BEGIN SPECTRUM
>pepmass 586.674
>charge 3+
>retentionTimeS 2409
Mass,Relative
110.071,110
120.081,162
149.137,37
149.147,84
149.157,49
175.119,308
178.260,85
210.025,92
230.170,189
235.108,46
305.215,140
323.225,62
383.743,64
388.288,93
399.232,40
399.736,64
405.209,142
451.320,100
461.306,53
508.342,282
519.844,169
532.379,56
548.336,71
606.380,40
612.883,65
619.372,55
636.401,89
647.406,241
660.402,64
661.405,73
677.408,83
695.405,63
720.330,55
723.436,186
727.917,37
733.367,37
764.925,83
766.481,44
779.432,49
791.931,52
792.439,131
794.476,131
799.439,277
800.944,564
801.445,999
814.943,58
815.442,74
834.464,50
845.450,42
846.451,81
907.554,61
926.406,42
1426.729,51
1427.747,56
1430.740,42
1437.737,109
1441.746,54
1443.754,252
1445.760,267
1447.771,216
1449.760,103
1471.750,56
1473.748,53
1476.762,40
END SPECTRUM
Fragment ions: 175.119 [y1 +R], 405.209 [y3 +TE], 720.330 [y5 +WE], 606.380 [b3 +[+304.2071]-TSL], 519.844 [b4++ +K[+304.2071]], 612.883 [b5++ +W], 677.408 [b6++ +E], 305.215 [whole tag]
Proposed sequence: [+304.2071]-TSLK[+304.2071]WETER (0.90)
Chemical formula: C66[13C]14H130N16[15N]4O23
Theoretical neutral mass: 1756.9969 Da
Cleavages seen: 5 of 8
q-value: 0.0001
From protein: Vacuolar-sorting protein SNF8 (Snf8, Q9CZ28)
Location: 200-208
Measured neutral mass: 1757.000 Da

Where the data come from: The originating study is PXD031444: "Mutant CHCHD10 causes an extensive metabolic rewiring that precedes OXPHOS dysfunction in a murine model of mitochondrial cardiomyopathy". Taxonomy: Mus musculus. Peptides were produced with trypsin as the protease. Instrument: Orbitrap Fusion Lumos; fragmentation: HCD.